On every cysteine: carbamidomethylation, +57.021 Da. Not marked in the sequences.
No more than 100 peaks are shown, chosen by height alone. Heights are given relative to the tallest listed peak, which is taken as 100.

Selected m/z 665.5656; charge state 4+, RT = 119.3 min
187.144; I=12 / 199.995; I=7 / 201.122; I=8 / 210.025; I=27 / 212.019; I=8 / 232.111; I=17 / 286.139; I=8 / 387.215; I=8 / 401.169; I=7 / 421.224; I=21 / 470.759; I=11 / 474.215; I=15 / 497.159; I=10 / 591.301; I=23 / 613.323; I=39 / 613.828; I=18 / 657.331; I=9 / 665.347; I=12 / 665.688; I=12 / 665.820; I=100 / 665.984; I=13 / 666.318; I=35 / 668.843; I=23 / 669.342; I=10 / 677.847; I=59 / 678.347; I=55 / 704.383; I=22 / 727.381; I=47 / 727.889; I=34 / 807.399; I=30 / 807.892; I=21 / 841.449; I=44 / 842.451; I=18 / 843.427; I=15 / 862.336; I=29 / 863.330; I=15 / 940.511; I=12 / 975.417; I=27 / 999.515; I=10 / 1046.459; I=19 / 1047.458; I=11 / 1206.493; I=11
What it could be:
1. FFAHDEDLACVEGDLVHIKQCR (prob. 0.99)
PTMs: only the fixed ones
Elemental formula: C115H175N33O36S2
Calculated monoisotopic mass: 2658.2319 Da
Error: +0.5 ppm
Matched intensity: 64%
Bonds covered: 11 of 21
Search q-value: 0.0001
Observed mass: 2658.233 Da
Order not shown by the fragments: F1-D7, G13-L15, Q20-R22
Fragment matches: y11++ at 677.847, y11++ 13C at 678.347, y12++ at 727.381, y6 at 841.449, y10++ at 613.323, y12++ 13C at 727.889, y13++ at 807.399, b7 at 862.336, b8 at 975.417, y11-H2O++ at 668.843, y4 at 591.301, y5 at 704.383, y6++ at 421.224, b9 at 1046.459, y6 13C at 842.451, y10++ 13C at 613.828, y3++ at 232.111, y7 at 940.511, y7++ at 470.759, b9 13C at 1047.458, b10 at 1206.493, HDED internal at 497.159, y11-H2O++ 13C at 669.342, VEG internal at 286.139

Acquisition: Species listed for the study: Leishmania tarentolae and Trypanosoma cruzi cruzi. Peptides were produced with trypsin as the protease. Instrument of acquisition: Q Exactive.